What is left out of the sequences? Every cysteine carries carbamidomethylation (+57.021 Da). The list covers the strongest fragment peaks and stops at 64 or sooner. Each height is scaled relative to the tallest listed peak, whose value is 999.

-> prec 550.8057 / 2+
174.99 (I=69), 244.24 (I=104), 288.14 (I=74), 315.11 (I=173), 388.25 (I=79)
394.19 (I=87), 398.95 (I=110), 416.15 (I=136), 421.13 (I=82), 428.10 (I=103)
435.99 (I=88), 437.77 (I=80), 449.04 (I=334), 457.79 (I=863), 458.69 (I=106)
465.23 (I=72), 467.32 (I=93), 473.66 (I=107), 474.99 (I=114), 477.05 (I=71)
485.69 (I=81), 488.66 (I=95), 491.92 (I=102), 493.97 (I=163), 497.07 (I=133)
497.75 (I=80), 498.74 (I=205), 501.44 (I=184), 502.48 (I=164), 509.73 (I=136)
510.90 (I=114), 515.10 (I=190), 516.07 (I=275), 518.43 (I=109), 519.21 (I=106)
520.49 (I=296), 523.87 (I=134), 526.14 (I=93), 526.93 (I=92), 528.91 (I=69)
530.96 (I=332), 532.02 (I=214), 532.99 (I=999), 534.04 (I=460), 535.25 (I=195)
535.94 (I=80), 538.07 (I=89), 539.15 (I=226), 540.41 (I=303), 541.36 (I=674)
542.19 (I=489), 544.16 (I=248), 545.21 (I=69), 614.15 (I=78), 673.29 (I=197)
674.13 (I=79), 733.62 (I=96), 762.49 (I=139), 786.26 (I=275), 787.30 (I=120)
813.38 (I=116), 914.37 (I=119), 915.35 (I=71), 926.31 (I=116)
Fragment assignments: 174.99 -> y1, 288.14 -> y2, 416.15 -> y3, 544.16 -> y4, 673.29 -> y5, 786.26 -> y6, 914.37 -> y7, 457.79 -> y7++, 315.11 -> b3, 428.10 -> b4, 813.38 -> b7, 926.31 -> b8, 539.15 -> b5-H2O, 541.36 -> precursor-H2O++, 545.21 -> y4 isotope, 674.13 -> y5 isotope, 787.30 -> y6 isotope, 915.35 -> y7 isotope
Likeliest peptide: SVQIEQQLR
P(correct): 0.99
Mods: none; Chemical formula: C46H81N15O16; Explained intensity: 32%; Cleavages seen: 7 of 8; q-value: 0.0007; Precursor neutral mass: 1099.597 Da; Residues whose order the peaks leave open: S1-V2

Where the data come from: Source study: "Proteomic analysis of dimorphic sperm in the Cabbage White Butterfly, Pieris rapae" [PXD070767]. Organism(s): Pieris rapae rapae. Proteins were cut into peptides with trypsin. Run on Orbitrap Fusion Lumos, fragmented with CID. Low-resolution MS/MS; allow 0.5 m/z on fragment masses.